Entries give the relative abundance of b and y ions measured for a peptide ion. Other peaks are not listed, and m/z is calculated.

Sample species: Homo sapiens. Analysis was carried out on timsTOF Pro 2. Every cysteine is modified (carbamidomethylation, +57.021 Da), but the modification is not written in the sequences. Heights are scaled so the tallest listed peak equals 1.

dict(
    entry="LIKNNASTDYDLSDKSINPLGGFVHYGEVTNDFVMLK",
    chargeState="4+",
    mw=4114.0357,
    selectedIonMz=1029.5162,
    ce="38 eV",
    Mz=[583.356,956.967,1283.162,469.313,637.374,1235.590,1119.057,654.393,1120.563,490.306,1195.603,1435.706,866.444,996.997,776.877,1045.524,1219.115],
    ab=[1.00,0.83,0.73,0.70,0.68,0.60,0.57,0.53,0.50,0.45,0.42,0.40,0.37,0.22,0.20,0.18,0.17],
    assignment=["b_5","y_17++","y_23++","b_4","y_5","b_11","y_20++","b_6","b_10","y_4","y_10","b_13","y_7","b_18++","y_13++","b_19++","y_22++"]
)

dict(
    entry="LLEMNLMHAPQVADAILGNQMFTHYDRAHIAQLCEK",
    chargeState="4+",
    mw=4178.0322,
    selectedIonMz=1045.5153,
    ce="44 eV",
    Mz=[689.354,1160.042,1074.509,782.387,959.500,817.905,930.989,1225.647,874.447,677.329,1273.126,1216.583,1563.766,436.186,944.960,1308.644,356.218,1131.531,1366.158,487.258,1053.522,1010.480,1401.676,639.820,1219.605,601.301,1278.633],
    ab=[1.00,0.71,0.67,0.63,0.58,0.56,0.56,0.53,0.43,0.41,0.41,0.36,0.33,0.28,0.28,0.28,0.25,0.25,0.23,0.22,0.22,0.20,0.20,0.11,0.10,0.09,0.09],
    assignment=["b_12++","y_19++","y_17++","b_14++","b_18++","b_15++","b_17++","y_10","b_16++","y_5","y_21++","y_20++","b_14","y_3","y_15++","y_22++","b_3","y_18++","y_23++","b_4","b_9","y_16++","y_24++","b_11++","b_22++","b_5","b_11"]
)

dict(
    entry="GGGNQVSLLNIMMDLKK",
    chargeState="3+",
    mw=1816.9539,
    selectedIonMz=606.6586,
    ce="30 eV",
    Mz=[388.292,878.484,634.359,653.367,1105.611,286.115,765.400,503.319,414.173,496.767,992.527],
    ab=[1.00,0.60,0.51,0.48,0.40,0.35,0.35,0.34,0.31,0.19,0.08],
    assignment=["y_3","y_7","y_5","y_11++","y_9","b_4","y_6","y_4","b_5","y_8++","y_8"]
)

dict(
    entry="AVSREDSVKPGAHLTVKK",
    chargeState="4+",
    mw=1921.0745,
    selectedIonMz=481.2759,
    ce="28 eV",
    Mz=[745.348,475.793,588.408,667.844,599.315,725.467,374.276,950.578,373.177,486.759,724.386,844.416,972.511,658.315,475.324,853.525],
    ab=[1.00,0.98,0.97,0.66,0.65,0.47,0.44,0.42,0.40,0.37,0.37,0.37,0.24,0.18,0.16,0.16],
    assignment=["b_7","y_9++","y_5","b_13++","b_12++","y_6","y_3","y_9","b_7++","b_9++","b_14++","b_8","b_9","b_6","y_4","y_8"]
)

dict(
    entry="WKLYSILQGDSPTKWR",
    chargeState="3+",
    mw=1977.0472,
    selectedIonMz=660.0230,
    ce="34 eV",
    Mz=[687.394,832.444,774.426,694.370,315.182,946.474,775.902,594.312,489.293,889.453,1074.533,590.341,1187.617,896.491,537.770],
    ab=[1.00,0.80,0.70,0.58,0.57,0.54,0.50,0.41,0.37,0.34,0.30,0.28,0.28,0.14,0.13],
    assignment=["y_5","y_14++","y_6","y_12++","b_2","y_8","y_13++","y_10++","y_3","y_7","y_9","y_4","y_10","y_15++","y_9++"]
)